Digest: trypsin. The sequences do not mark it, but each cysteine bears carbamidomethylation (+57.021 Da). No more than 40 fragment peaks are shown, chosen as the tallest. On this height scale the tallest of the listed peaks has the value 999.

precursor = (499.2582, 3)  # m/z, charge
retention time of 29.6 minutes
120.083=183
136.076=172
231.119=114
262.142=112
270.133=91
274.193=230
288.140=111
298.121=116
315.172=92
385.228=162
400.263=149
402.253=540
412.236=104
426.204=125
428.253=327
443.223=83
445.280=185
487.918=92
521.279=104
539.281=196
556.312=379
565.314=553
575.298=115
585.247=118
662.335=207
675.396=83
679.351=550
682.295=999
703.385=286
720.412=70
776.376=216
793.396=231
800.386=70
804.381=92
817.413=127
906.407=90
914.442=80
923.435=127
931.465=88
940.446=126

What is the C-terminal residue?
R = arginine.

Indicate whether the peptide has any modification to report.
No modification to report.

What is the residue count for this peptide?
12 residues.

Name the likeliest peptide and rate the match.
KGEIQFNNYQVR
Chance of being right: 99%

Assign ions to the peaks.
imm(F) (120.083); imm(Y) (136.076); y2 (274.193); b3 (315.172); y3-NH3 (385.228); y3 (402.253); b4 (428.253); b5-NH3 (539.281); b5 (556.312); y4 (565.314); y5-NH3 (662.335); y5 (679.351); b6 (703.385); y6-NH3 (776.376); y6 (793.396); b7-NH3 (800.386); b7 (817.413); b8-NH3 (914.442); y7-NH3 (923.435); b8 (931.465); y7 (940.446)

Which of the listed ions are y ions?
y2, y3, y4, y5, y6 and y7.

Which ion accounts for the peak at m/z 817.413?
m/z 817.413, ion b7, the first 7 residues (KGEIQFN), charge 1+.

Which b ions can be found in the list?
b3, b4, b5, b6, b7 and b8.